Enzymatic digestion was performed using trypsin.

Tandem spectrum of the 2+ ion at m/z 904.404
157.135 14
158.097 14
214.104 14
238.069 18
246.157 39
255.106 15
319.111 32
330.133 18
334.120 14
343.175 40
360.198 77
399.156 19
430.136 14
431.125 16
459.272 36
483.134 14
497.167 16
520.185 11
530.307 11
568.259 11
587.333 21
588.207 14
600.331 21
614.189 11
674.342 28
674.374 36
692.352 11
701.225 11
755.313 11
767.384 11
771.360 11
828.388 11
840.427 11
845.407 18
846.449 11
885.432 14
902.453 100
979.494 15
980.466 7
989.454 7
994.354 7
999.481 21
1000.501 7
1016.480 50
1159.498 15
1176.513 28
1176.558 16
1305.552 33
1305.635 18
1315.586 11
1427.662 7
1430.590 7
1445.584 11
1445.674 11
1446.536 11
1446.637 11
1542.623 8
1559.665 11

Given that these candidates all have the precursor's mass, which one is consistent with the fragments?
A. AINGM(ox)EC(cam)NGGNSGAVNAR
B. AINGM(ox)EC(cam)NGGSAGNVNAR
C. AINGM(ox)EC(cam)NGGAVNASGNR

Option A. b and y ions matched in the spectrum: 11 for A, 9 for B and 6 for C.

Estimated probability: 0.99
Fragment assignments: 902.453 (y10) | 360.198 (y3) | 1016.480 (y11) | 343.175 (y3-NH3) | 246.157 (y2) | 459.272 (y4) | 1305.552 (y13) | 1176.513 (y12) | 587.333 (y6) | 845.407 (y9) | 1159.498 (y12-NH3) | 157.135 (a2) | 885.432 (y10-NH3) | 1559.665 (y16-CH4SO) | 771.360 (y8-NH3) | 530.307 (y5) | 755.313 (y15++) | 828.388 (y9-NH3) | 1430.590 (b15-H2O)